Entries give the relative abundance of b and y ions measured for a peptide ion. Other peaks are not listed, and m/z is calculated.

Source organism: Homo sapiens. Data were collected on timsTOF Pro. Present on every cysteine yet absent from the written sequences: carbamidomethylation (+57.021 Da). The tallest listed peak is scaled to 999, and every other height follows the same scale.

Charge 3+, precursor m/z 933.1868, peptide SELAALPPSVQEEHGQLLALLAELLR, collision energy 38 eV
330.166[365] = b3 / 401.203[853] = b4 / 472.240[443] = b5 /
585.324[999] = b6 / 601.367[275] = y5 / 827.535[382] = y7 /
965.530[157] = b10 / 1058.592[415] = y19 2+ / 1107.118[595] = y20 2+ /
1124.740[236] = y10 / 1163.660[612] = y21 2+ / 1199.179[331] = y22 2+ /
1234.697[415] = y23 2+ / 1291.239[466] = y24 2+ / 1312.221[342] = b25 2+

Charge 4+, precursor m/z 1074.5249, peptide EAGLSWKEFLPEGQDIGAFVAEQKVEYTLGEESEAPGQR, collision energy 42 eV
457.252[353] = y4 / 501.728[693] = y9 2+ / 586.781[619] = y11 2+ /
629.827[625] = b11 2+ / 644.304[394] = b6 / 694.348[408] = b12 2+ /
744.363[163] = y7 / 772.399[530] = b7 / 786.888[489] = b14 2+ /
844.402[646] = b15 2+ / 873.406[333] = y8 / 900.944[571] = b16 2+ /
901.441[557] = b8 / 964.973[748] = b18 2+ / 1002.449[428] = y9 /
1038.507[598] = b19 2+ / 1048.510[564] = b9 / 1059.470[816] = y10 /
1061.008[938] = y19 2+ / 1088.042[639] = b20 2+ / 1110.543[775] = y20 2+ /
1161.594[279] = b10 / 1248.106[571] = y23 2+ / 1273.602[75] = y12 /
1316.158[999] = b24 2+ / 1362.162[129] = y25 2+ / 1387.689[510] = b12 /
1430.214[469] = b26 2+

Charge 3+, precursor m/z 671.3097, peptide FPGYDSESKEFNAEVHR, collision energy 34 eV
540.289[595] = y4 / 608.807[769] = y10 2+ / 611.326[999] = y5 /
673.328[706] = y11 2+ / 725.369[365] = y6 / 872.437[166] = y7 /
884.400[753] = y15 2+ / 932.927[714] = y16 2+ / 1001.480[182] = y8

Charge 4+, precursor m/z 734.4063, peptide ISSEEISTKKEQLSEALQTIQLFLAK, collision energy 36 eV
331.234[429] = y3 / 478.302[999] = y4 / 546.241[570] = b5 /
591.386[734] = y5 / 719.445[656] = y6 / 832.529[593] = y7 /
847.404[382] = b8 / 880.949[944] = b16 2+ / 933.577[827] = y8 /
937.491[546] = b17 2+ / 980.559[546] = y17 2+ / 1001.521[414] = b18 2+ /
1044.607[382] = y18 2+ / 1095.131[726] = y19 2+ / 1103.594[539] = b10

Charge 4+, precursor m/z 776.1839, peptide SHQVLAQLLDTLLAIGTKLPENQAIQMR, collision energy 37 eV
283.158[999] = b5 2+ / 306.159[180] = y2 / 353.157[328] = b3 /
452.225[300] = b4 / 495.790[300] = b9 2+ / 543.772[562] = y9 2+ /
547.302[393] = y4 / 553.304[579] = b10 2+ / 565.309[344] = b5 /
600.314[672] = y10 2+ / 603.828[710] = b11 2+ / 618.339[393] = y5 /
636.346[349] = b6 / 660.370[169] = b12 2+ / 714.885[442] = y12 2+ /
716.912[49] = b13 2+ / 743.396[513] = y13 2+ / 746.398[470] = y6 /
752.430[677] = b14 2+ / 764.405[328] = b7 / 799.938[535] = y14 2+ /
835.456[344] = y15 2+ / 837.483[349] = b16 2+ / 860.441[486] = y7 /
877.489[682] = b8 / 891.998[284] = y16 2+ / 948.540[333] = y17 2+ /
989.483[382] = y8 / 999.064[415] = y18 2+ / 1008.596[55] = b19 2+ /
1056.578[197] = y19 2+ / 1057.123[344] = b20 2+ / 1086.536[404] = y9 /
1105.600[360] = b10 / 1113.120[349] = y20 2+ / 1206.648[464] = b11 /
1432.816[207] = b13

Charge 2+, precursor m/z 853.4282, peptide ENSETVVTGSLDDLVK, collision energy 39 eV
244.093[778] = b2 / 331.125[532] = b3 / 359.265[941] = y3 /
460.167[884] = b4 / 474.292[74] = y4 / 561.215[712] = b5 /
589.319[581] = y5 / 660.284[737] = b6 / 702.403[516] = y6 /
759.352[909] = b7 / 789.435[270] = y7 / 846.457[852] = y8 /
860.400[688] = b8 / 947.504[999] = y9 / 1046.573[712] = y10 /
1145.641[467] = y11 / 1232.564[696] = b12 / 1246.689[410] = y12 /
1462.764[172] = y14

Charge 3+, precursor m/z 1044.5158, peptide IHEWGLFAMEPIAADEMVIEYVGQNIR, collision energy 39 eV
402.246[776] = y3 / 477.745[941] = b8 2+ / 530.305[640] = y4 /
566.272[815] = b4 / 587.326[951] = y5 / 656.313[699] = b11 2+ /
661.350[786] = y11 2+ / 686.394[369] = y6 / 783.892[718] = b14 2+ /
849.458[107] = y7 / 883.446[999] = b7 / 905.927[776] = b16 2+ /
954.483[427] = b8 / 959.491[737] = y17 2+ / 971.447[320] = b17 2+ /
978.500[485] = y8 / 1020.982[892] = b18 2+ / 1077.524[766] = b19 2+ /
1085.524[359] = b9 / 1091.584[437] = y9 / 1142.045[892] = b20 2+ /
1190.653[640] = y10 / 1214.566[854] = b10 / 1223.577[446] = b21 2+ /
1273.111[669] = b22 2+ / 1365.651[495] = b24 2+